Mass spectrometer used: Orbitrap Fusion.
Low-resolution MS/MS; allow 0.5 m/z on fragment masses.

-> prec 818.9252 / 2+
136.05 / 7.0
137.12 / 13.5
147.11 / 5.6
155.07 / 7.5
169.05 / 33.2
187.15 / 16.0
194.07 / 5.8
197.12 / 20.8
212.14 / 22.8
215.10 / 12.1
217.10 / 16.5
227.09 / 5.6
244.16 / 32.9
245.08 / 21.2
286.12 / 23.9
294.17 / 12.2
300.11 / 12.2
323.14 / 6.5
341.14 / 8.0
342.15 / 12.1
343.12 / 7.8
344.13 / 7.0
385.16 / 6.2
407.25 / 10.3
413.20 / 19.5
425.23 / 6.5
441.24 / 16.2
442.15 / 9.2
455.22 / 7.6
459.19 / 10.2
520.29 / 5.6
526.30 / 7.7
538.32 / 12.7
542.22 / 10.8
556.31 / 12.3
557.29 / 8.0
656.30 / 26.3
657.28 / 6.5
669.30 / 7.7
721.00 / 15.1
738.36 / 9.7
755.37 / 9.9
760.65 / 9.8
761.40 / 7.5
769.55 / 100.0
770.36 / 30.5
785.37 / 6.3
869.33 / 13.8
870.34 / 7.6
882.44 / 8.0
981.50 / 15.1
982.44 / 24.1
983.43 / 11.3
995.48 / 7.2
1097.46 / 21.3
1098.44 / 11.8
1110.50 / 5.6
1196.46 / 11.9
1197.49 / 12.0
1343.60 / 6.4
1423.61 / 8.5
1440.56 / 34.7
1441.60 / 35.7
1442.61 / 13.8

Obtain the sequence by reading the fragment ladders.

Taking the precursor at m/z 818.9252 with its charge of 2+, we get a neutral mass of 1635.836 Da.

y ions in order from the C-terminus, measured from water plus a proton (19.018):
y? 155.07: +136.05 = an open gap
y? 212.14: +57.07 = G
y? 341.14: +129.00 = E
y? 455.22: +114.08 = N
y? 542.22: +87.00 = S
y? 656.30: +114.08 = N
y? 755.37: +99.07 = V
y? 869.33: +113.96 = N
y? 982.44: +113.11 = L/I
y? 1097.46: +115.02 = D
y? 1196.46: +99.00 = V
y? 1343.60: +147.14 = F
y? 1440.56: +96.96 = P
Interval from the last y ion to the full peptide (MH+): 196.28 = perhaps P + V (order unknown)

b ions, from the N-terminus, starting at a proton (1.007):
b2 197.12: +196.11 = perhaps P + V (order unknown)
b3 294.17: +97.05 = P
b4 441.24: +147.07 = F
b? 882.44: +441.20 = an open gap
b? 981.50: +99.06 = V

The steps fix [196.11]PFVDLNVNSNEG[136.05], where a mass stands for residues that they leave open. Each L may be isoleucine.

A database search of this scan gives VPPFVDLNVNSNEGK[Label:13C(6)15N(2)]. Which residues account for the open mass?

VP accounts for the 196.11 gap (calc. 196.121).
K[Label:13C(6)15N(2)] accounts for the 136.05 gap (calc. 136.109).
Calculated mass 1635.835 Da; observed 1635.836 Da.

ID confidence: secure, 99%
Explained peaks: [(155.07, "y1 +K[Label:13C(6)15N(2)]"), (212.14, "y2 +G"), (341.14, "y3 +E"), (455.22, "y4 +N"), (542.22, "y5 +S"), (656.30, "y6 +N"), (755.37, "y7 +V"), (869.33, "y8 +N"), (982.44, "y9 +L"), (1097.46, "y10 +D"), (1196.46, "y11 +V"), (1343.60, "y12 +F"), (1440.56, "y13 +P"), (721.00, "y13++"), (769.55, "y14++ +P"), (197.12, "b2 +VP"), (294.17, "b3 +P"), (441.24, "b4 +F"), (882.44, "b8"), (981.50, "b9 +V"), (137.12, "y1-H2O"), (194.07, "y2-H2O"), (323.14, "y3-H2O"), (738.36, "y7-NH3"), (1423.61, "y13-NH3"), (169.05, "a2"), (413.20, "a4"), (657.28, "y6 13C"), (870.34, "y8 13C"), (983.43, "y9 13C"), (1098.44, "y10 13C"), (1441.60, "y13 13C")]